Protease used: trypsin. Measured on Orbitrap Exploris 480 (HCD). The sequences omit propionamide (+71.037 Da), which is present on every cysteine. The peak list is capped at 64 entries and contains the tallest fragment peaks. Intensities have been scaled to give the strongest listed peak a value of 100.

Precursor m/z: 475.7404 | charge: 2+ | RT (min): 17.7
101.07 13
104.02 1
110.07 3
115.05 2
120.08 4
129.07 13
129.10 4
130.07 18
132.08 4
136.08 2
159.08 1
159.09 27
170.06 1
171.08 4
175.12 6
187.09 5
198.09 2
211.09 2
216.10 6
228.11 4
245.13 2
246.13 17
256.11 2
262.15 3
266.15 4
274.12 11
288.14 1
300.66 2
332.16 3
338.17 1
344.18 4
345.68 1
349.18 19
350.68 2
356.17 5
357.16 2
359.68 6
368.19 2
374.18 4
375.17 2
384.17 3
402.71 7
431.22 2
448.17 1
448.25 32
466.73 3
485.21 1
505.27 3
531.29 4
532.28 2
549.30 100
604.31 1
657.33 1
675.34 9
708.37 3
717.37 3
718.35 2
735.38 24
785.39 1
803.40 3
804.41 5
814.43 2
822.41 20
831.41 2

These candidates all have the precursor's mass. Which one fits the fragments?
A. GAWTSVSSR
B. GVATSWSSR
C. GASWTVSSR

(C)
Matched b and y ions stand at 6 for A, 3 for B and 10 for C.

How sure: secure
Ion assignments:
101.07 a2
129.07 b2
159.08 internal AS
159.09 imm W
175.12 y1
198.09 b3-18
216.10 b3
245.13 y2-17
246.13 internal SW-28
256.11 internal SW-18
262.15 y2
266.15 y5-18^2
274.12 internal SW
288.14 internal WT
332.16 y3-17
349.18 y3
359.68 y6-17^2
368.19 y6^2
384.17 b4-18
402.71 y7-18^2
448.25 y4
466.73 precursor-18^2
531.29 y5-18
549.30 y5
717.37 y6-18
718.35 y6-17
735.38 y6
804.41 y7-18
822.41 y7